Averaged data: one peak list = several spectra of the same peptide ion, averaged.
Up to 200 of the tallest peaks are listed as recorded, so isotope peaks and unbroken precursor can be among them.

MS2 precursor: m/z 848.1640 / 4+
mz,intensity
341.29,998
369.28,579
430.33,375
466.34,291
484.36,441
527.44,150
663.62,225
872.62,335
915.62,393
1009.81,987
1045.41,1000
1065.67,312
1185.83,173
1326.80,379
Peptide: EGTVDGSAVADVAEAVVHQEVSTEHDDALTLPK (0.60); else other (0.40)
Assigned peaks: b4-H2O = 369.28; b5-H2O = 484.36; y12++ = 663.62; y8 = 872.62; y26+++ = 915.62; y18++ or y9 = 1009.81; y19++ = 1045.41; y22-H2O++ = 1185.83; y12 = 1326.80

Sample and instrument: Taxonomy: Zea mays. For these spectra the fragmentation method was HCD. MS2 resolution: low (0.5 m/z tolerance).